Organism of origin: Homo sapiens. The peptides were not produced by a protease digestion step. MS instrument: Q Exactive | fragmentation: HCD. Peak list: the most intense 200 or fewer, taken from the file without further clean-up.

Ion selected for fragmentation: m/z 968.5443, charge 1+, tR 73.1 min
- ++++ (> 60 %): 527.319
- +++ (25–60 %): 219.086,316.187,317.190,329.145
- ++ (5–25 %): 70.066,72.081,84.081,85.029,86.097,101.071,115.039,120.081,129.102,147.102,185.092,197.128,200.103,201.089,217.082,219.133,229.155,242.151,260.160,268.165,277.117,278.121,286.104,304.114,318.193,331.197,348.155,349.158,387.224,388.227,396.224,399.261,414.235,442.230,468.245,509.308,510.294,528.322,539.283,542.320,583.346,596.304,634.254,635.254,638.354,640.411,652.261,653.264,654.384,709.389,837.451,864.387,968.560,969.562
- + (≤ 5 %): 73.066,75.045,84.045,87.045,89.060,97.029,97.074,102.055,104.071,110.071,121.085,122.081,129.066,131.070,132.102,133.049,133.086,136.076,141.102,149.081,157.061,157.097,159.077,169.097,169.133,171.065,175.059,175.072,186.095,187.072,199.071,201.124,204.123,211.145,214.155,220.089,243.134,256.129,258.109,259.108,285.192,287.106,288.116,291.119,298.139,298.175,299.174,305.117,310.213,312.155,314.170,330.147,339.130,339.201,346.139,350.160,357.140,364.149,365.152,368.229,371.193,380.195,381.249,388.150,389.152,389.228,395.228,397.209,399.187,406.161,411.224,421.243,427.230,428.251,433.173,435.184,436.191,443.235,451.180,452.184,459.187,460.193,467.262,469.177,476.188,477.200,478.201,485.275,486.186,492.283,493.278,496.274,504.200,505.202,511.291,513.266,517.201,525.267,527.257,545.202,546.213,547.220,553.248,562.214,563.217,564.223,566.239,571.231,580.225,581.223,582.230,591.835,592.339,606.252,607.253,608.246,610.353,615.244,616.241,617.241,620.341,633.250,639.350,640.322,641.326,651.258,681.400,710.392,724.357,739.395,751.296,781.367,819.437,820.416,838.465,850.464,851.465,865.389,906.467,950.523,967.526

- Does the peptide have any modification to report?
  No.

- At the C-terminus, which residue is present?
  L/I, that is, leucine or isoleucine.

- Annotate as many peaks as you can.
  132.102  y1
260.160  y2
331.197  y3
527.319  y5
640.411  y6
201.089  b2
329.145  b3
442.230  b4
539.283  b5
638.354  b6
709.389  b7
837.451  b8
242.151  y2-H2O
510.294  y5-NH3
620.341  b6-H2O
819.437  b8-H2O
820.416  b8-NH3
414.235  a4
511.291  a5
610.353  a6
950.523  parent-H2O
268.165  internal PVA
299.174  internal VAQ
310.213  internal LPV
339.201  internal QLP
371.193  internal EQL
381.249  internal LPVA
396.224  internal PVAQ
468.245  internal EQLP
70.066  imm. P
72.081  imm. V
84.045  imm. E-H2O
86.097  imm. L/I
101.071  imm. Q
102.055  imm. E
330.147  b3 isotope
443.235  b4 isotope
528.322  y5 isotope
710.392  b7 isotope

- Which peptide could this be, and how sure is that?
  AEQLPVAQI
Confidence: 99%

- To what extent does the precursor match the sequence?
  m/z (calc) = 968.5411; error = +3.3 ppm.

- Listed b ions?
  b2, b3, b4, b5, b6, b7 and b8.

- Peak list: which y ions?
  y1, y2, y3, y5 and y6.

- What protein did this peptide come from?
  GPI-anchor transamidase (PIGK, Q92643), residues 346 to 354.